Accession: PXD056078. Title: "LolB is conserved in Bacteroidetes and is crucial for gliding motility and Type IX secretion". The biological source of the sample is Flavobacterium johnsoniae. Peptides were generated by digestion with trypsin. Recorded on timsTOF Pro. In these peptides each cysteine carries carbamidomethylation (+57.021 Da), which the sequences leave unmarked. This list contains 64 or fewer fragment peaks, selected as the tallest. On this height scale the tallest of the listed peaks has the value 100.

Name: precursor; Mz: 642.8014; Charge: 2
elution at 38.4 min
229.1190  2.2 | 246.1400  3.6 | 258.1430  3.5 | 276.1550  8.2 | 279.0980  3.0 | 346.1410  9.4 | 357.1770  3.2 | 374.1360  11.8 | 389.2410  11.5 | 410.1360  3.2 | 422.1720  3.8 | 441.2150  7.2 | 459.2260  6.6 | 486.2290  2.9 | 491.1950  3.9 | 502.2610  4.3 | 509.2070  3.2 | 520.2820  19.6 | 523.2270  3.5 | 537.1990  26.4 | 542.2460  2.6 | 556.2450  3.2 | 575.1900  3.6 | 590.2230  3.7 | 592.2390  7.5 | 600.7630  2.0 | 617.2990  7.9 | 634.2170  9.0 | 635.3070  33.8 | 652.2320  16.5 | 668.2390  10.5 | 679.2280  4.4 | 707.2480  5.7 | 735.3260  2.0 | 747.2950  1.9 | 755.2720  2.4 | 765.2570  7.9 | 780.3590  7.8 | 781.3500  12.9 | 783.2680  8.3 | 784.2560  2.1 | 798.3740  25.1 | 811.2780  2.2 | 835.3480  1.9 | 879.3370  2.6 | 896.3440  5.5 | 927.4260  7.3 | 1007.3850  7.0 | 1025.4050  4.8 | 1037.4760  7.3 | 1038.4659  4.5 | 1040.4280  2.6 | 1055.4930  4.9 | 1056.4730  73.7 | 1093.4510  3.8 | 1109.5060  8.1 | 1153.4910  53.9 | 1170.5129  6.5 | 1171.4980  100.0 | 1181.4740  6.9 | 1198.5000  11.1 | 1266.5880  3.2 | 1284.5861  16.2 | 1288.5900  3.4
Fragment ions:
  229.12 b2
  258.14 y2-H2O
  276.16 y2
  279.10 int. YD
  374.14 int. DQ(-17.03)F
  389.24 y3
  410.14 int. YDM
  422.17 int. Q(-17.03)FY
  520.28 y4
  523.23 int. YDMI
  537.20 int. DQ(-17.03)FY
  617.30 y5-H2O
  635.31 y5
  747.30 b6-H2O
  780.36 y6-H2O
  781.35 y6-NH3
  798.37 y6
  896.34 b7
  927.43 y7-H2O
  1038.47 y8-H2O
  1056.47 y8
  1153.49 y9-H2O
  1171.50 y9
  1284.59 precursor
Peptide: IDQ(-17.03)FYDMIEK (0.65)